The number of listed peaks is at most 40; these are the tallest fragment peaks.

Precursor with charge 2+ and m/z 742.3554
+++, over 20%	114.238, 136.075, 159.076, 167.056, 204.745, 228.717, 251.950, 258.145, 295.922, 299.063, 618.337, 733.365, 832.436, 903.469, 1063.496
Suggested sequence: TGVYC[Carbamidomethyl]AVDVLC[Carbamidomethyl]AR
Confidence: very high, 99%
Mods: carbamidomethylation on C5 and carbamidomethylation on C11
Calculated mass: 1482.6959 Da
Precursor mass error: +0.2 ppm
Matched intensity: 64%
Bond coverage: 7 of 12
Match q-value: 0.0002
Protein: Receptor-type tyrosine-protein phosphatase-like ida-1 (ida-1, G5EGJ5)
Protein positions: 703-715
Organism: Caenorhabditis elegans
Measured neutral mass: 1482.696 Da
Assignments: 618.337 -> y5, 733.365 -> y6, 832.436 -> y7, 903.469 -> y8, 1063.496 -> y9, 159.076 -> b2, 258.145 -> b3, 136.075 -> Y immonium

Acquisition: Biological source: Caenorhabditis elegans. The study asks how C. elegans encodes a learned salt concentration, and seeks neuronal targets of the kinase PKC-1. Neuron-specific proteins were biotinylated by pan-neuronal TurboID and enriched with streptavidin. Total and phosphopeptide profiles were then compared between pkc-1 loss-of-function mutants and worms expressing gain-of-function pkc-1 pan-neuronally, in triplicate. Conditions of this sample: material: whole animals, neuronal proteins labelled by TurboID; genotype: pkc-1(nj3) loss of function; pan-neuronal TurboID; time: young adult; extract: streptavidin-enriched proteins, total peptides. Digestion was done with trypsin. The peptide ions were fragmented by HCD; the mass spectrometer was Q Exactive HF.